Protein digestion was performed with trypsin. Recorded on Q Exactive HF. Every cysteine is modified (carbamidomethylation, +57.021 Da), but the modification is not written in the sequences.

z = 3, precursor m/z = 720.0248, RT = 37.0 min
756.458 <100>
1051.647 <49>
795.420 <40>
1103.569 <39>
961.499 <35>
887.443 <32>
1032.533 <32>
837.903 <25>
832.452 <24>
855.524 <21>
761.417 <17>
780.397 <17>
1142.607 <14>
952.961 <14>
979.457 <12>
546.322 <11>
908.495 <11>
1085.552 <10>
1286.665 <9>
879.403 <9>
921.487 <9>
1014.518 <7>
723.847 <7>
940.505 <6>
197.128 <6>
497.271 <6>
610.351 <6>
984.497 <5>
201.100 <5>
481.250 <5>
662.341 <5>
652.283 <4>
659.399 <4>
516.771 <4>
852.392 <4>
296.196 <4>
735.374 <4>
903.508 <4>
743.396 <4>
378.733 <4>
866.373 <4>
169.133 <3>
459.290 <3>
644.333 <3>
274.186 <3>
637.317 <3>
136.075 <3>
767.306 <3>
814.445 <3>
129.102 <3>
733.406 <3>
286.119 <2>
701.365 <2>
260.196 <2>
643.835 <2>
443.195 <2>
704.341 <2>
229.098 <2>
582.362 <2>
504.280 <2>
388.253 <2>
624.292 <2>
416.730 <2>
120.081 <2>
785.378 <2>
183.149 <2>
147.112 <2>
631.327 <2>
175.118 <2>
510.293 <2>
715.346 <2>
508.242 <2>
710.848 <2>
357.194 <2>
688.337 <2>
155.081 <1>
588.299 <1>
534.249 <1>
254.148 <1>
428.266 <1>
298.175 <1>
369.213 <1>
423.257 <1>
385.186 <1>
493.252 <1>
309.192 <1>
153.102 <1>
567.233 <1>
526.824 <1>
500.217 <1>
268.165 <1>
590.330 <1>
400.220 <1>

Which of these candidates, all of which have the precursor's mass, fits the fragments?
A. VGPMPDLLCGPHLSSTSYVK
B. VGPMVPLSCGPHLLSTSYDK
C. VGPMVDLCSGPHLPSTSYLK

C, namely VGPMVDLCSGPHLPSTSYLK. Matched b and y ions: 6 for A, 6 for B and 16 for C.

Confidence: 0.99
Peak identities: 147.112 (y1), 260.196 (y2), 423.257 (y3), 510.293 (y4), 795.420 (y7), 908.495 (y8), 1142.607 (y10), 1286.665 (y12), 643.835 (y12²⁺), 723.847 (y13²⁺), 780.397 (y14²⁺), 837.903 (y15²⁺), 887.443 (y16²⁺), 952.961 (y17²⁺), 254.148 (b3), 385.186 (b4), 493.252 (y4-NH3), 715.346 (y13-NH3²⁺), 129.102 (a2), 357.194 (a4), 286.119 (GPM internal), 298.175 (LPS internal), 443.195 (PMVD internal), 136.075 (Imm-Y), 644.333 (y12²⁺ isotope)